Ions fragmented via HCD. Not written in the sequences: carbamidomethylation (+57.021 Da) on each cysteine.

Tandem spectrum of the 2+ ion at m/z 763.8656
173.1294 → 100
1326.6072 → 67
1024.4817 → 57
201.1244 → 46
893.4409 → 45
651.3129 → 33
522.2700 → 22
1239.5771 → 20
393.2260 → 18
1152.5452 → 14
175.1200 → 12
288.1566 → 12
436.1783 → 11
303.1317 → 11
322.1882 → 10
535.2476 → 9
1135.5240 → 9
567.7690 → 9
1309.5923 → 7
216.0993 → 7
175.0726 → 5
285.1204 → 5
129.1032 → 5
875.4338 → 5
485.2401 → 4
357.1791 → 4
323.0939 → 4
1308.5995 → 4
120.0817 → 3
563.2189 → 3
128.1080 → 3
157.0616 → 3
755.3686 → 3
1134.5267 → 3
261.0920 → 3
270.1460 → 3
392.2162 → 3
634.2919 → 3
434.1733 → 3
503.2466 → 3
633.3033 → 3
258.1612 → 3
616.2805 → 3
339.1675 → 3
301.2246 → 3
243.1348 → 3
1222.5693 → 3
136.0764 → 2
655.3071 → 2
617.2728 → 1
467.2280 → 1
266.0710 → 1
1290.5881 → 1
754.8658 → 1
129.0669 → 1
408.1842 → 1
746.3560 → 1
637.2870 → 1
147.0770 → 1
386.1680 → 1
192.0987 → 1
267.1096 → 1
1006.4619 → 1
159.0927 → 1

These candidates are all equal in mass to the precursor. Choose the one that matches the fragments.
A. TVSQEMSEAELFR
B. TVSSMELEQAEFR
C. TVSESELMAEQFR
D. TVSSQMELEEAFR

The answer is D. In terms of matched b and y ions, the counts are 6 for A, 8 for B, 7 for C and 14 for D.

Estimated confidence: secure
Fragment annotation:
imm(F)	120.0817
internal SS-CO	147.0770
internal SS-H2O	157.0616
a2+	173.1294
internal SS	175.0726
y1+	175.1200
b2+	201.1244
internal SQ	216.0993
internal EL	243.1348
internal ME	261.0920
b3-H2O+	270.1460
internal SSQ-H2O	285.1204
b3+	288.1566
internal SSQ	303.1317
y2+	322.1882
b4-H2O+	357.1791
y3+	393.2260
internal SSQM	434.1733
b5-H2O+	485.2401
b5+	503.2466
y4+	522.2700
y9-H2O++	567.7690
b6-H2O+	616.2805
y5-H2O+	633.3033
b6+	634.2919
y5+	651.3129
precursor-H2O++	754.8658
y7-H2O+	875.4338
y7+	893.4409
y8+	1024.4817
y9-H2O+	1134.5267
y9-NH3+	1135.5240
y9+	1152.5452
y10+	1239.5771
y11-H2O+	1308.5995
y11+	1326.6072